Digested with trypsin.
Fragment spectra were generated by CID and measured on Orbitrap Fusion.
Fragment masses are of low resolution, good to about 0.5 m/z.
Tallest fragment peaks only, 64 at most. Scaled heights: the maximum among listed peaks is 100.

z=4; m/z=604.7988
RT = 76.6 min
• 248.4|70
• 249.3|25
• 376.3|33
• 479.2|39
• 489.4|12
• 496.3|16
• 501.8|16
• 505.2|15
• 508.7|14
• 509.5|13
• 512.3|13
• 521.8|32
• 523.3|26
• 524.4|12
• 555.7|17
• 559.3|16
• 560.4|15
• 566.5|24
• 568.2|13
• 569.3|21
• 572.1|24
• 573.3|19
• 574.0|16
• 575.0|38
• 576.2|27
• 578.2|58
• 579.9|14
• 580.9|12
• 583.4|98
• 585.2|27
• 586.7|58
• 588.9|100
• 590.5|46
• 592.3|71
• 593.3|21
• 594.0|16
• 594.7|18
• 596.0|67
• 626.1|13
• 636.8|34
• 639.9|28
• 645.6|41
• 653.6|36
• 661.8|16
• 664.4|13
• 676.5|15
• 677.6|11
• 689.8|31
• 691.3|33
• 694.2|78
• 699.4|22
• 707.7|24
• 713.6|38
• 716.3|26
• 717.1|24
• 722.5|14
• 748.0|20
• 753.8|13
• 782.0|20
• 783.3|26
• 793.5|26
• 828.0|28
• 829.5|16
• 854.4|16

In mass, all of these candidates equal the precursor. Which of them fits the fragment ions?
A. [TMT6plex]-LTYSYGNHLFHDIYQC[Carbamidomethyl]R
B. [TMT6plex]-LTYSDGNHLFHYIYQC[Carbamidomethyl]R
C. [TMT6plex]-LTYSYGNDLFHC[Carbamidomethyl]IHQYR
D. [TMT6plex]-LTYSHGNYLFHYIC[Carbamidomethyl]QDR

Final answer: D, [TMT6plex]-LTYSHGNYLFHYIC[Carbamidomethyl]QDR. Matched ions (b and y): 14 for A, 10 for B, 6 for C and 18 for D.

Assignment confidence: 99%
Peak annotations:
mz,ion
583.4,b8²⁺
694.2,b4
578.2,y4
713.6,b10²⁺
691.3,y5
521.8,b11³⁺
639.9,b9²⁺
793.5,y12²⁺
707.7,y10²⁺
782.0,b11²⁺
501.8,b7²⁺
854.4,y6